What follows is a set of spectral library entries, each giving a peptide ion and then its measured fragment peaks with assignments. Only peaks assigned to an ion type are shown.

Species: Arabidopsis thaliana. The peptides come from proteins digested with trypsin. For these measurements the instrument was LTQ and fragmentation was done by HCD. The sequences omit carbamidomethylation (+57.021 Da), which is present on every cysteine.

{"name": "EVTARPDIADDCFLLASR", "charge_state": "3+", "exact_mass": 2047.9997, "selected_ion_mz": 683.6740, "mzs": [102.055, 120.081, 133.043, 175.119, 185.129, 199.180, 201.123, 211.107, 213.087, 227.175, 229.117, 233.164, 261.158, 262.151, 333.188, 446.272, 539.294, 559.356, 706.426, 751.370, 769.380, 864.457, 866.457, 910.952, 935.496, 981.491, 1050.515, 1096.516], "intensities": [11, 100, 28, 28, 9, 13, 67, 12, 12, 47, 15, 11, 14, 18, 47, 74, 11, 58, 39, 20, 11, 20, 16, 39, 11, 12, 9, 13], "ion": ["a1", "immonium F", "immonium C(cam)", "y1", "internal-IA", "internal-LL-CO", "a2", "b2-H2O", "internal-PD", "internal-LL", "b2", "internal-FL-CO", "internal-FL", "y2", "y3", "y4", "b5-H2O", "y5", "y6", "b7-H2O", "b7", "b8-H2O", "y7", "y16(2+)", "b9-H2O", "y8", "b10-H2O", "y9"]}
Probability correct: 99%

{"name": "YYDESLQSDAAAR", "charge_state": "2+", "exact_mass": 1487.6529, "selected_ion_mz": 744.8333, "mzs": [101.071, 136.075, 175.119, 198.088, 201.121, 216.098, 245.076, 246.155, 279.098, 299.138, 314.097, 317.189, 327.133, 332.107, 388.229, 408.141, 442.160, 503.256, 590.289, 701.314, 718.346, 831.430, 918.462, 1047.506, 1162.532], "intensities": [5, 100, 17, 6, 5, 7, 9, 6, 8, 71, 6, 5, 16, 8, 17, 6, 17, 8, 28, 4, 33, 18, 28, 12, 35], "ion": ["immonium Q", "immonium Y", "y1", "internal-QS-H2O", "internal-SL", "internal-QS", "internal-DE", "y2", "internal-YD", "a2", "internal-DES-H2O", "y3", "b2", "internal-DES", "y4", "internal-YDE", "b3", "y5", "y6", "y7-NH3", "y7", "y8", "y9", "y10", "y11"]}
Probability correct: 99%

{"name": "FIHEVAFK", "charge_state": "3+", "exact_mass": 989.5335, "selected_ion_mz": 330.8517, "mzs": [102.055, 110.071, 120.081, 129.102, 130.086, 147.113, 183.113, 223.155, 233.165, 251.150, 267.108, 276.170, 294.181, 365.220, 365.698, 398.218, 413.234, 422.240, 437.214, 464.286, 527.261, 575.320, 593.328, 730.386], "intensities": [3, 12, 100, 17, 11, 21, 2, 2, 3, 8, 3, 2, 8, 6, 21, 5, 2, 5, 3, 3, 3, 1, 6, 2], "ion": ["immonium E", "immonium H", "immonium F", "y1-H2O", "y1-NH3", "y1", "y3(2+)", "internal-IH-CO", "a2", "internal-IH", "internal-HE", "y2-H2O", "y2", "y3", "y6(2+)", "b3", "y7-H2O(2+)", "y7(2+)", "internal-HEVA", "y4", "b4", "y5-H2O", "y5", "y6"]}
Probability correct: 99%